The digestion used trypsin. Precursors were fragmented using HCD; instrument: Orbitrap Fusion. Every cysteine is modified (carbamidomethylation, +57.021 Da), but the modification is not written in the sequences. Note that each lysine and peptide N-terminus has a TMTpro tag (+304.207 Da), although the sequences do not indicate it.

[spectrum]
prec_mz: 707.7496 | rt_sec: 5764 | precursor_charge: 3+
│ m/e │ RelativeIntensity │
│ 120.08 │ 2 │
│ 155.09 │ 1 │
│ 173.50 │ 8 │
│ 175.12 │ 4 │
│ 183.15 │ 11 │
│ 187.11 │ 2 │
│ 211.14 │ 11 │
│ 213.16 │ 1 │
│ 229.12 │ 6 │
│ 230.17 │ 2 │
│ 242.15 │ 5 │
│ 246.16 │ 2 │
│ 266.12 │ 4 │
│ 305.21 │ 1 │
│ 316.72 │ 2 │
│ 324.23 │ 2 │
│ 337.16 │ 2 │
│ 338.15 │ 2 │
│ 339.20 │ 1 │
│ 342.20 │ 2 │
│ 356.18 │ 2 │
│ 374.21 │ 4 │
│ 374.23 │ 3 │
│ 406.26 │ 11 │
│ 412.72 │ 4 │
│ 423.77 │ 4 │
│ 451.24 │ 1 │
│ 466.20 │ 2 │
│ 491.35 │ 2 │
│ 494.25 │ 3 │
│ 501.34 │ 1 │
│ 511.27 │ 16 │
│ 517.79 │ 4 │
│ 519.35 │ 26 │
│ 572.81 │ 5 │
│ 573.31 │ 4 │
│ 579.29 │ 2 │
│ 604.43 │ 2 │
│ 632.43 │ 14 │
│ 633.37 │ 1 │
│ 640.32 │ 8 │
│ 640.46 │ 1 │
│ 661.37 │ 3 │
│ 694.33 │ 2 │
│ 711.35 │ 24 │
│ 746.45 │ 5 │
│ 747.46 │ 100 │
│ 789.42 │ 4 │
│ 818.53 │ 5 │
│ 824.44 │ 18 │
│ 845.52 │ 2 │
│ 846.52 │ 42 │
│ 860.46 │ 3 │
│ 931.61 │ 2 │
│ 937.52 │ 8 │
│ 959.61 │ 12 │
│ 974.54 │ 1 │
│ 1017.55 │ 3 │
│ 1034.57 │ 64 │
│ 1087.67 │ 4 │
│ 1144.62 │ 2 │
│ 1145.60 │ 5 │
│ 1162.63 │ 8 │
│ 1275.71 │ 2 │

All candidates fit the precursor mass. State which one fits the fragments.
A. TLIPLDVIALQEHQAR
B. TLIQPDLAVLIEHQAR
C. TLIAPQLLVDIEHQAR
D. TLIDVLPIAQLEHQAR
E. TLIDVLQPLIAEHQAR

Select E (TLIDVLQPLIAEHQAR). b and y ions matched: 8 for A, 8 for B, 9 for C, 13 for D and 21 for E.

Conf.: very strong
Labelled peaks:
ion	m/z
b4	747.46
y9	1034.57
b5	846.52
b2	519.35
y6	711.35
y7	824.44
y4	511.27
b3	632.43
b6	959.61
int(PL)	211.14
b1	406.26
int(PL-CO)	183.15
y8	937.52
y5	640.32
y10	1162.63
int(ID)	229.12
int(LQ)	242.15
y10-NH3	1145.60
y10-H2O²⁺	572.81
a5	818.53
b7	1087.67
y1	175.12
y7²⁺	412.72
y9²⁺	517.79
int(HQ)	266.12
y10-NH3²⁺	573.31
y3	374.21
y9-NH3	1017.55
int(PLIAEH)	661.37
y4-NH3	494.25
int(PLI)	324.23
y11	1275.71
y2	246.16
y6-NH3	694.33
int(HQA)	337.16
int(AEHQ)	466.20
int(LID)	342.20
y10-H2O	1144.62
y6²⁺	356.18
a3	604.43
int(AEH)	338.15
a2	491.35
a6	931.61
b2-H2O	501.34
int(LQP)	339.20
int(VL)	213.16
tag ion	305.21